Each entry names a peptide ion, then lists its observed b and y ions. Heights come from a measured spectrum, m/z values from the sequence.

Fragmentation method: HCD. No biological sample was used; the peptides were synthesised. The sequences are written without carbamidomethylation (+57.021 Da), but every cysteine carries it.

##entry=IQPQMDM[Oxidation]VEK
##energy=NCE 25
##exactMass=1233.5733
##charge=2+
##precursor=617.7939
Masse 147.113, Int. 2 (y1)
Masse 242.150, Int. 43 (b2)
Masse 276.155, Int. 1 (y2)
Masse 448.696, Int. 1 (y7^2)
Masse 497.223, Int. 86 (y8^2)
Masse 522.259, Int. 2 (y4)
Masse 561.252, Int. 2 (y9^2)
Masse 637.286, Int. 2 (y5)
Masse 768.327, Int. 5 (y6)
Masse 896.385, Int. 2 (y7)
Masse 993.438, Int. 100 (y8)

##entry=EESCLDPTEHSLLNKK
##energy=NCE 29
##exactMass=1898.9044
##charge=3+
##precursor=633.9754
Masse 147.113, Int. 7 (y1)
Masse 259.092, Int. 9 (b2)
Masse 275.208, Int. 3 (y2)
Masse 346.124, Int. 1 (b3)
Masse 389.251, Int. 4 (y3)
Masse 420.259, Int. 4 (y7^2)
Masse 484.780, Int. 2 (y8^2)
Masse 502.335, Int. 4 (y4)
Masse 535.304, Int. 6 (y9^2)
Masse 583.830, Int. 100 (y10^2)
Masse 615.419, Int. 3 (y5)
Masse 619.239, Int. 1 (b5)
Masse 641.344, Int. 47 (y11^2)
Masse 697.886, Int. 37 (y12^2)
Masse 702.451, Int. 8 (y6)
Masse 734.266, Int. 1 (b6)
Masse 777.901, Int. 13 (y13^2)
Masse 821.417, Int. 29 (y14^2)
Masse 839.510, Int. 8 (y7)
Masse 885.938, Int. 1 (y15^2)
Masse 968.552, Int. 3 (y8)
Masse 1069.600, Int. 3 (y9)
Masse 1166.653, Int. 10 (y10)
Masse 1281.680, Int. 3 (y11)
Masse 1394.764, Int. 1 (y12)

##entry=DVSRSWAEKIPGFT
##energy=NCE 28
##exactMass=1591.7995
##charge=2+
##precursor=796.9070
Masse 120.066, Int. 8 (y1)
Masse 267.134, Int. 14 (y2)
Masse 421.208, Int. 100 (y4)
Masse 534.292, Int. 8 (y5)
Masse 586.807, Int. 12 (b10^2)
Masse 635.333, Int. 6 (b11^2)
Masse 663.844, Int. 5 (b12^2)
Masse 731.347, Int. 5 (b6)
Masse 737.378, Int. 29 (b13^2)
Masse 739.394, Int. 13 (y13^2)
Masse 802.384, Int. 6 (b7)
Masse 931.427, Int. 9 (b8)
Masse 1059.522, Int. 16 (b9)
Masse 1172.606, Int. 66 (b10)

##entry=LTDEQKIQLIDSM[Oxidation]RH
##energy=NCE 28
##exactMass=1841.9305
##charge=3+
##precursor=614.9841
Masse 156.077, Int. 13 (y1)
Masse 215.139, Int. 39 (b2)
Masse 273.626, Int. 8 (y4^2)
Masse 330.166, Int. 5 (b3)
Masse 331.140, Int. 5 (y5^2)
Masse 387.682, Int. 10 (y6^2)
Masse 444.224, Int. 7 (y7^2)
Masse 459.209, Int. 7 (b4)
Masse 459.213, Int. 7 (y3)
Masse 478.756, Int. 12 (b8^2)
Masse 508.253, Int. 5 (y8^2)
Masse 535.298, Int. 7 (b9^2)
Masse 546.245, Int. 18 (y4)
Masse 564.795, Int. 4 (y9^2)
Masse 587.267, Int. 7 (b5)
Masse 591.840, Int. 2 (b10^2)
Masse 628.843, Int. 10 (y10^2)
Masse 649.354, Int. 2 (b11^2)
Masse 661.272, Int. 47 (y5)
Masse 692.870, Int. 15 (b12^2)
Masse 692.872, Int. 15 (y11^2)
Masse 715.362, Int. 5 (b6)
Masse 757.393, Int. 17 (y12^2)
Masse 774.356, Int. 22 (y6)
Masse 814.907, Int. 100 (y13^2)
Masse 828.446, Int. 8 (b7)
Masse 844.438, Int. 8 (b14^2)
Masse 865.431, Int. 59 (y14^2)
Masse 887.440, Int. 12 (y7)
Masse 956.505, Int. 10 (b8)
Masse 1015.499, Int. 7 (y8)
Masse 1069.589, Int. 9 (b9)
Masse 1128.583, Int. 4 (y9)
Masse 1256.678, Int. 1 (y10)

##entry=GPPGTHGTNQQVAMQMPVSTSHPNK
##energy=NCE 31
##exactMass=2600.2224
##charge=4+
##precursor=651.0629
Masse 131.081, Int. 1 (y2^2)
Masse 147.113, Int. 4 (y1)
Masse 155.081, Int. 37 (b2)
Masse 252.134, Int. 2 (b3)
Masse 261.156, Int. 3 (y2)
Masse 309.156, Int. 1 (b4)
Masse 358.208, Int. 27 (y3)
Masse 385.693, Int. 2 (y7^2)
Masse 410.191, Int. 4 (b9^2)
Masse 410.203, Int. 4 (b5)
Masse 435.227, Int. 1 (y8^2)
Masse 474.220, Int. 12 (b10^2)
Masse 483.754, Int. 38 (y9^2)
Masse 495.267, Int. 7 (y4)
Masse 538.249, Int. 23 (b11^2)
Masse 547.262, Int. 7 (b6)
Masse 549.274, Int. 13 (y10^2)
Masse 582.299, Int. 7 (y5)
Masse 587.784, Int. 11 (b12^2)
Masse 613.303, Int. 5 (y11^2)
Masse 623.302, Int. 15 (b13^2)
Masse 678.824, Int. 8 (y12^2)
Masse 683.347, Int. 8 (y6)
Masse 688.822, Int. 5 (b14^2)
Masse 705.331, Int. 3 (b8)
Masse 714.342, Int. 11 (y13^2)
Masse 731.349, Int. 1 (y20^3)
Masse 752.852, Int. 6 (b15^2)
Masse 763.876, Int. 5 (y14^2)
Masse 770.379, Int. 36 (y7)
Masse 816.390, Int. 2 (y23^3)
Masse 818.372, Int. 3 (b16^2)
Masse 819.374, Int. 8 (b9)
Masse 827.906, Int. 1 (y15^2)
Masse 869.448, Int. 12 (y8)
Masse 916.433, Int. 1 (b18^2)
Masse 947.433, Int. 8 (b10)
Masse 966.500, Int. 100 (y9)
Masse 1075.492, Int. 7 (b11)
Masse 1097.541, Int. 20 (y10)
Masse 1174.560, Int. 2 (b12)
Masse 1175.555, Int. 2 (y22^2)
Masse 1225.599, Int. 5 (y11)
Masse 1245.597, Int. 2 (b13)
Masse 1356.640, Int. 3 (y12)
Masse 1376.638, Int. 1 (b14)
Masse 1427.677, Int. 3 (y13)

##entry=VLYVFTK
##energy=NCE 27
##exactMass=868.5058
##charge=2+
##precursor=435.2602
Masse 147.113, Int. 4 (y1)
Masse 213.160, Int. 28 (b2)
Masse 248.160, Int. 14 (y2)
Masse 329.184, Int. 2 (y5^2)
Masse 376.223, Int. 4 (b3)
Masse 385.726, Int. 2 (y6^2)
Masse 395.229, Int. 26 (y3)
Masse 475.292, Int. 1 (b4)
Masse 494.297, Int. 13 (y4)
Masse 657.361, Int. 100 (y5)
Masse 770.445, Int. 25 (y6)

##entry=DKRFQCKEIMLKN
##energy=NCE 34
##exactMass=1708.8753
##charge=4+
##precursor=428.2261
Masse 131.081, Int. 1 (y2^2)
Masse 133.061, Int. 62 (y1)
Masse 187.624, Int. 2 (y3^2)
Masse 200.619, Int. 5 (b3^2)
Masse 244.129, Int. 29 (b2)
Masse 253.144, Int. 8 (y4^2)
Masse 261.156, Int. 100 (y2)
Masse 274.153, Int. 3 (b4^2)
Masse 309.686, Int. 3 (y5^2)
Masse 321.832, Int. 5 (b7^3)
Masse 338.182, Int. 5 (b5^2)
Masse 364.847, Int. 43 (b8^3)
Masse 374.240, Int. 67 (y3)
Masse 388.535, Int. 2 (y9^3)
Masse 400.230, Int. 7 (b3)
Masse 402.541, Int. 13 (b9^3)
Masse 418.198, Int. 10 (b6^2)
Masse 437.558, Int. 5 (y10^3)
Masse 438.255, Int. 2 (y7^2)
Masse 446.222, Int. 4 (b10^3)
Masse 482.245, Int. 59 (b7^2)
Masse 483.916, Int. 9 (b11^3)
Masse 489.592, Int. 4 (y11^3)
Masse 505.280, Int. 50 (y4)
Masse 526.615, Int. 4 (b12^3)
Masse 532.290, Int. 4 (y12^3)
Masse 546.766, Int. 68 (b8^2)
Masse 603.308, Int. 25 (b9^2)
Masse 618.364, Int. 7 (y5)
Masse 668.829, Int. 12 (b10^2)
Masse 675.357, Int. 8 (b5)
Masse 835.388, Int. 4 (b6)
Masse 963.483, Int. 2 (b7)
Masse 1092.526, Int. 2 (b8)

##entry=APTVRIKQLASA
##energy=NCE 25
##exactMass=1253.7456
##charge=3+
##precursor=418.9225
Masse 169.097, Int. 15 (b2)
Masse 177.087, Int. 39 (y2)
Masse 248.124, Int. 2 (y3)
Masse 263.161, Int. 1 (b5^2)
Masse 270.145, Int. 2 (b3)
Masse 319.703, Int. 1 (b6^2)
Masse 361.208, Int. 1 (y4)
Masse 369.213, Int. 1 (b4)
Masse 383.750, Int. 1 (b7^2)
Masse 443.777, Int. 1 (y8^2)
Masse 447.780, Int. 6 (b8^2)
Masse 489.267, Int. 1 (y5)
Masse 493.311, Int. 7 (y9^2)
Masse 504.322, Int. 42 (b9^2)
Masse 525.314, Int. 3 (b5)
Masse 539.840, Int. 18 (b10^2)
Masse 543.835, Int. 100 (y10^2)
Masse 583.356, Int. 21 (b11^2)
Masse 592.362, Int. 99 (y11^2)
Masse 617.362, Int. 1 (y6)
Masse 638.398, Int. 1 (b6)
Masse 730.446, Int. 1 (y7)
Masse 766.493, Int. 1 (b7)
Masse 894.552, Int. 1 (b8)
Masse 1007.636, Int. 1 (b9)

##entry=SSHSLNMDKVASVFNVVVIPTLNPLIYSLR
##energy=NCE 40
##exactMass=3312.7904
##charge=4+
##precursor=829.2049
Masse 175.119, Int. 50 (y1)
Masse 288.203, Int. 9 (y2)
Masse 312.130, Int. 13 (b3)
Masse 375.235, Int. 8 (y3)
Masse 399.162, Int. 14 (b4)
Masse 431.263, Int. 7 (y7^2)
Masse 512.246, Int. 10 (b5)
Masse 538.298, Int. 29 (y4)
Masse 550.264, Int. 6 (b10^2)
Masse 585.782, Int. 10 (b11^2)
Masse 626.289, Int. 16 (b6)
Masse 629.298, Int. 21 (b12^2)
Masse 651.382, Int. 31 (y5)
Masse 678.832, Int. 25 (b13^2)
Masse 752.367, Int. 16 (b14^2)
Masse 757.330, Int. 17 (b7)
Masse 764.466, Int. 16 (y6)
Masse 809.388, Int. 45 (b15^2)
Masse 858.922, Int. 24 (b16^2)
Masse 861.519, Int. 77 (y7)
Masse 872.357, Int. 20 (b8)
Masse 908.457, Int. 8 (b17^2)
Masse 975.562, Int. 36 (y8)
Masse 1088.646, Int. 11 (y9)
Masse 1099.520, Int. 8 (b10)
Masse 1170.557, Int. 16 (b11)
Masse 1189.694, Int. 9 (y10)
Masse 1286.747, Int. 100 (y11)
Masse 1399.831, Int. 15 (y12)